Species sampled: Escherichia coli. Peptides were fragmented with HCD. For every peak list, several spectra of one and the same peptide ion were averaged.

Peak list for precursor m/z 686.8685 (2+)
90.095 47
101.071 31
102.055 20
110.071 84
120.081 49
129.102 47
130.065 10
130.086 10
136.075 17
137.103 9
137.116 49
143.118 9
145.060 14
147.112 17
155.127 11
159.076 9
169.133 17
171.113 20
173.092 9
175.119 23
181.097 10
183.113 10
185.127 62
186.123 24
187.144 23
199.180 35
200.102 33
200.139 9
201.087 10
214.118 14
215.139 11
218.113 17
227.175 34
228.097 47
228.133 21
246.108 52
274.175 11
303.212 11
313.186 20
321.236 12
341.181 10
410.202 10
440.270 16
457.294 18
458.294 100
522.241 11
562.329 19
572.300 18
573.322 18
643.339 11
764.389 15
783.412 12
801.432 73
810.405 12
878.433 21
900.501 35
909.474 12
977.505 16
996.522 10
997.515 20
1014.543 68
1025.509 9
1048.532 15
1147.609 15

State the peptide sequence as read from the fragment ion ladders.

A precursor at m/z 686.8685 with charge 2+ means a neutral mass of 1371.722 Da.

y ladder (C-terminus first), start = water + proton (19.018):
y1 185.127: +166.109 = R(+10.01)
y2 321.236: +136.109 = K(+8.01)
y3 458.294: +137.058 = H
y4 573.322: +115.028 = D
y6 801.432: +228.110 = a mass that would fit D + L/I, or E + V, or M + P
y7 900.501: +99.069 = V
y8 1014.543: +114.042 = N
End of the y ladder to MH+: 358.19 = a gap, left open

b series, read from the N-terminus, beginning at a proton (1.007):
b2 145.060: +144.053 = a mass that would fit G + S
b3 246.108: +101.048 = T
b? 572.300: +326.192 = a gap, left open

The complement of y 1014.543 lies 113.09 from b 246.108: L/I

These singly charged ions give only part of the sequence: [144.053]TLNV[228.110]DHK[+8.0142]R[+10.0083]. Leu and Ile weigh the same, so both are written L.

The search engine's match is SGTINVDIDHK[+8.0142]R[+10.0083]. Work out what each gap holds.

SG weighs 144.053, for the gap of 144.053.
DI weighs 228.111, for the gap of 228.110.
Whole peptide: calculated 1371.723 Da, measured 1371.722.

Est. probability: 0.99
Fragment matches: 185.127 y1, 321.236 y2, 458.294 y3, 573.322 y4, 801.432 y6, 900.501 y7, 1014.543 y8, 145.060 b2, 246.108 b3, 572.300 b6, 996.522 y8-H2O, 997.515 y8-NH3, 228.097 b3-H2O, 341.181 b4-H2O, 218.113 a3, 159.076 int(GT), 186.123 int(NV-CO), 187.144 int(TI-CO), 200.139 int(IN-CO), 214.118 int(NV), 215.139 int(TI), 228.133 int(IN), 274.175 int(HK[+8.0142]), 110.071 imm H